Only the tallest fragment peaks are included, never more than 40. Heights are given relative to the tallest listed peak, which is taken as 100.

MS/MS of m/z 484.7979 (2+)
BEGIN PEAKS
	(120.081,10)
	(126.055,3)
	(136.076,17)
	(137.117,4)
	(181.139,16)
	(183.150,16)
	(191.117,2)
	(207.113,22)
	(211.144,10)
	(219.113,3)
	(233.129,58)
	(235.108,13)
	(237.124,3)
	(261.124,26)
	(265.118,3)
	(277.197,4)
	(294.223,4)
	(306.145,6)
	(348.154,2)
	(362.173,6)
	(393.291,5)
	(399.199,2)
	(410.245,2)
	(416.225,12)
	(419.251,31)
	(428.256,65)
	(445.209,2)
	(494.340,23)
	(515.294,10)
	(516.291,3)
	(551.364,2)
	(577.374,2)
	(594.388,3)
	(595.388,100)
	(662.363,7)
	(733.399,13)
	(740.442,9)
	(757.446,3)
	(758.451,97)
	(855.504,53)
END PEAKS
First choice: IPYTTVLR[+6.0201] - 0.99
PTMs: a heavy SILAC label on R8
Elemental formula: C39[13C]6H75N11O12
Calculated mass: 967.5798 Da
Bonds covered: 7 of 7
Protein match: FACT complex subunit SSRP1 (SSRP1, Q08945)
Residues: 234-241
Taxon: Homo sapiens
Observed mass: 967.581 Da
Peak identities:
| m/z | ion |
|---|---|
| 136.076 | imm(Y) |
| 181.139 | y1 |
| 183.150 | a2 |
| 211.144 | b2 |
| 233.129 | int. PY-CO |
| 237.124 | int. YT-CO |
| 261.124 | int. PY |
| 265.118 | int. YT |
| 277.197 | y2-NH3 |
| 294.223 | y2 |
| 362.173 | int. PYT |
| 393.291 | y3 |
| 419.251 | y7-H2O++ |
| 428.256 | y7++ |
| 494.340 | y4 |
| 577.374 | y5-H2O |
| 595.388 | y5 |
| 740.442 | y6-H2O |
| 758.451 | y6 |
| 855.504 | y7 |

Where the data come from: Sampled organism(s): Homo sapiens. Sample conditions: strain: SNU-1; material: cells; health: stomach cancer; fraction: fraction 7. The peptides result from digestion with trypsin. These are HCD spectra acquired on Q Exactive.